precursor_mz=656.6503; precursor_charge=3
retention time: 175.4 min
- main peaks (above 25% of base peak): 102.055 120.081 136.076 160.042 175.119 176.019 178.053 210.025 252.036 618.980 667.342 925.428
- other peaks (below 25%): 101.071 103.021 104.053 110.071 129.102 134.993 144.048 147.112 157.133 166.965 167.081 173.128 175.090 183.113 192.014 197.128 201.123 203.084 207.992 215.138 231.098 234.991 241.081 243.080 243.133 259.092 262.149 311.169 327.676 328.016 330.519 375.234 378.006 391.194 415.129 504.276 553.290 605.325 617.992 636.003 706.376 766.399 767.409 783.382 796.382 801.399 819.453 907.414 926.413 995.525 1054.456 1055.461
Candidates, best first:
- QVTEITEIEEEYEISR (prob. 99%)
Formula: C84H134N20O34
Bond coverage: 9 of 15
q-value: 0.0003
Protein: Titin (Ttn, A2ASS6)
Measured neutral mass: 1966.929 Da
Residues whose order the peaks leave open: Q1-E7
Identified fragments: [(101.071, "a1"), (102.055, "immonium E"), (136.076, "immonium Y"), (175.119, "y1"), (262.149, "y2"), (311.169, "b3-H2O"), (375.234, "y3"), (504.276, "y4"), (553.290, "b5-H2O"), (667.342, "y5"), (783.382, "b7-H2O"), (796.382, "y6"), (801.399, "b7"), (907.414, "y7-H2O"), (925.428, "y7"), (1054.456, "y8")]

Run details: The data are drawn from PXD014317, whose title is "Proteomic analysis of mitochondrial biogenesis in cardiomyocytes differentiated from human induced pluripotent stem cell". Organisms in this study: Homo sapiens and Mus musculus. Experimental condition: material: heart; time: neonatal (postnatal day 1); extract: mitochondria-enriched protein extract. Proteins were cut into peptides with trypsin. For these measurements the instrument was Q Exactive.